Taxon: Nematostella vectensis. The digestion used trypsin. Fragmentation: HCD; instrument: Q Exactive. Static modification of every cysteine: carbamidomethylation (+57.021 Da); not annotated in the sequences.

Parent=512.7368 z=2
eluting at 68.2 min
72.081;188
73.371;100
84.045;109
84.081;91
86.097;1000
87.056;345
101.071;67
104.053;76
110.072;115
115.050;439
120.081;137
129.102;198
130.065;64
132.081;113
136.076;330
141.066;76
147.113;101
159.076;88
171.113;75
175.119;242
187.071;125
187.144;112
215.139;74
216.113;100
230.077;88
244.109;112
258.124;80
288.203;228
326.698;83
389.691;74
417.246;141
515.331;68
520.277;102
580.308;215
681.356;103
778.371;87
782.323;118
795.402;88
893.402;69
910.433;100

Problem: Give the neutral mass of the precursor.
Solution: A neutral mass of 1023.459 Da follows from (m/z − 1.00728) × 2.

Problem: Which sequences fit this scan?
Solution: [Carbamyl]-ADNTYELR (fairly high)

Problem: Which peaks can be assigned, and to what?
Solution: 84.045 [imm E-H2O]; 86.097 [imm L/I]; 87.056 [a1+]; 115.050 [b1+]; 136.076 [imm Y]; 175.119 [y1+]; 230.077 [b2+]; 288.203 [y2+]; 389.691 [y6-NH3++]; 417.246 [y3+]; 580.308 [y4+]; 681.356 [y5+]; 778.371 [y6-NH3+]; 795.402 [y6+]; 893.402 [y7-NH3+]; 910.433 [y7+]

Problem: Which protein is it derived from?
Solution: Uncharacterized protein (NEMVEDRAFT_v1g248763, A7T5Y5), residues 56 to 63; it is shared, with other genes numbering 1.

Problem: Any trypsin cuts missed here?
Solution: None present.